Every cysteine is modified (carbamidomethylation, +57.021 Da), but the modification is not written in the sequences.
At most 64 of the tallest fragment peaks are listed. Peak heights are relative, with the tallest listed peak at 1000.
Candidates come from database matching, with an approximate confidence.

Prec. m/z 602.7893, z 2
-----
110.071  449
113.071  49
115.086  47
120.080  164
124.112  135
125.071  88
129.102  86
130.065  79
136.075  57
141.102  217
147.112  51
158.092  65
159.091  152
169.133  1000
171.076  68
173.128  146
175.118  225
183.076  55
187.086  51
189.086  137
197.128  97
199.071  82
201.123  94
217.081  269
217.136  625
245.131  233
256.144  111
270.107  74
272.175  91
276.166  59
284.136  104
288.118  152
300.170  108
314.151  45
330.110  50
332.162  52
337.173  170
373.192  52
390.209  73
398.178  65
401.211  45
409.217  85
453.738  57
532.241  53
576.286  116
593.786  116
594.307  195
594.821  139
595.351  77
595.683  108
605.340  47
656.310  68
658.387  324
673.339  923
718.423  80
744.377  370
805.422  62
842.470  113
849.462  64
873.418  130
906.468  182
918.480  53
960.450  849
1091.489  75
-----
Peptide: LMSEAPWNTR
Posterior probability: 0.99
Calculated mass: 1203.5706 Da | Share of listed intensity explained: 53% | Bonds covered: 9 of 9 | Order not shown by the fragments: none
Annotated peaks: 175.12: y1; 276.17: y2; 390.21: y3; 576.29: y4; 673.34: y5; 337.17: y5^2; 744.38: y6; 873.42: y7; 960.45: y8; 1091.49: y9; 245.13: b2; 332.16: b3; 532.24: b5; 158.09: y1-NH3; 656.31: y5-NH3; 314.15: b3-H2O; 217.14: a2; 593.79: prec-H2O^2; 189.09: int(SE-CO); 199.07: int(SE-H2O); 217.08: int(SE); 256.14: int(PW-CO); 270.11: int(SEA-H2O); 284.14: int(PW); 288.12: int(SEA); 398.18: int(PWN); 159.09: imm. W

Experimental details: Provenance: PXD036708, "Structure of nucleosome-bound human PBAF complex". Sample organism: Homo sapiens. Sample conditions: strain: Expi293F; material: purified recombinant PBAF complex bound to acetylated nucleosome; treatment: DSS cross-linking with ADP-BeF3. Cleaved with trypsin. MS instrument: Q Exactive | fragmentation: HCD.